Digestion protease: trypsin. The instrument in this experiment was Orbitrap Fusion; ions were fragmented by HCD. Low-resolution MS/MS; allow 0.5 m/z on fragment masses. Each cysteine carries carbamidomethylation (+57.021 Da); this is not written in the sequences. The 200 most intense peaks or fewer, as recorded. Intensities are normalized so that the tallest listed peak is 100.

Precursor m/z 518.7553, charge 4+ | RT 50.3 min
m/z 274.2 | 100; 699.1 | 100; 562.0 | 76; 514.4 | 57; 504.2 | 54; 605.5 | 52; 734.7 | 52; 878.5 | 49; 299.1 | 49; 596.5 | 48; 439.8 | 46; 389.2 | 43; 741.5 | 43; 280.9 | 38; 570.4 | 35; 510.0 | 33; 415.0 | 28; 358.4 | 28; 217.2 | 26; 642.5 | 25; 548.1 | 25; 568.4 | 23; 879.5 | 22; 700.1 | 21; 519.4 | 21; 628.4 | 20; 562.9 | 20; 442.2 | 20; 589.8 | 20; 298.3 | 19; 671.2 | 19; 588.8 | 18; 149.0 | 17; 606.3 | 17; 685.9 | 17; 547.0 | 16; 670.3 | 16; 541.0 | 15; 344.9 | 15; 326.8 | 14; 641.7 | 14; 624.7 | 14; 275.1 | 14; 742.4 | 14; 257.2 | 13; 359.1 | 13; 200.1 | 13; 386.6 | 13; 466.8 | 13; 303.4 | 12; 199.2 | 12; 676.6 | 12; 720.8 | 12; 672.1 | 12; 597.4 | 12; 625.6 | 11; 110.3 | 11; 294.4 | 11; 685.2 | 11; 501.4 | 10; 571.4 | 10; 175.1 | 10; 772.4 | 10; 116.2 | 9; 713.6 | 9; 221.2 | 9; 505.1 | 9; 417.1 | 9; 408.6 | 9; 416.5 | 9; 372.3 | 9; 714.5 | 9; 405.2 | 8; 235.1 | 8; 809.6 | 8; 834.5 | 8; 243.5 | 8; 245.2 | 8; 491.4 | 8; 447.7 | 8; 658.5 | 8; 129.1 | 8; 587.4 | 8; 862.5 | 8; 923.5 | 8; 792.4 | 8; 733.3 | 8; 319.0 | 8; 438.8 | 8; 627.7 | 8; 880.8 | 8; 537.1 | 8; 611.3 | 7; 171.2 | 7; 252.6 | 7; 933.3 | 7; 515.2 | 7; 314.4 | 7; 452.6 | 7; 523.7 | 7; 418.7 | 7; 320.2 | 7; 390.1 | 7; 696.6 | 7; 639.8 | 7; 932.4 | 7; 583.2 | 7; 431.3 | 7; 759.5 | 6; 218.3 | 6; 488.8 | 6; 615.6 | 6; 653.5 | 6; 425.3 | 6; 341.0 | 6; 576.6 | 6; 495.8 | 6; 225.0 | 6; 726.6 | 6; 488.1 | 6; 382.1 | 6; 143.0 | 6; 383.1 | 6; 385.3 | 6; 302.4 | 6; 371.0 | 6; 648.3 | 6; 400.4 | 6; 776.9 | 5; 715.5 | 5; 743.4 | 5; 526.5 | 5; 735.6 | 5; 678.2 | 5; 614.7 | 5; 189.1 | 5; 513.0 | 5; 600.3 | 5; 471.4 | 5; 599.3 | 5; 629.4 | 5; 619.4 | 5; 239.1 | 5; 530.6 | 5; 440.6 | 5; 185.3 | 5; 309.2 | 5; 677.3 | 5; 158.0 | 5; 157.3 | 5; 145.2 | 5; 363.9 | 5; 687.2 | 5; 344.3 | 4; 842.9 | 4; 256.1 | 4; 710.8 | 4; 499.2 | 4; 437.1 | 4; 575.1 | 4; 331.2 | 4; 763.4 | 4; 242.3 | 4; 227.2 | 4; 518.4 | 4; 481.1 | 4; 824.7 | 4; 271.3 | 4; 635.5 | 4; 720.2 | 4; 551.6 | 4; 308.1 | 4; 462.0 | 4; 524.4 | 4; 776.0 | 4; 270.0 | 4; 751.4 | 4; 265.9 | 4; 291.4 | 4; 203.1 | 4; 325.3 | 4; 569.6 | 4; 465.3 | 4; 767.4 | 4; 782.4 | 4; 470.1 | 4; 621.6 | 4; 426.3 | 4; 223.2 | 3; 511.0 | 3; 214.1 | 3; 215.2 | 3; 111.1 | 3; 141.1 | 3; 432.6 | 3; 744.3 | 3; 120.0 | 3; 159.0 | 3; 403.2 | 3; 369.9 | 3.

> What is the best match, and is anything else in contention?
GRLDVSLHPFCGGATDDVR (99%)

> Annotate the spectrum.
y1 (175.1), y2 (274.2), y3 (389.2), y4 (504.2), y5 (605.5), y5++ (303.4), b2 (214.1), b6 (628.4), b7 (741.5), b8 (878.5), b8++ (439.8), b10++ (562.0), b12++ (670.3), b13++ (699.1), b14++ (734.7), y2-NH3 (257.2), y8-H2O (772.4), a3 (299.1), precursor-H2O++++ (514.4), y3 isotope (390.1), y4 isotope (505.1), y5 isotope (606.3), b6 isotope (629.4), b7 isotope (742.4), b8 isotope (879.5)

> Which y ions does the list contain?
y1, y2, y3, y4 and y5.

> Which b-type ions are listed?
b2, b6, b7, b8, b10, b12, b13 and b14.

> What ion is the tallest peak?
At m/z 274.2 the ion is y2, which denotes the last 2 residues (VR), charge 1+.

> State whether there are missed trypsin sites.
1 skipped, after R2.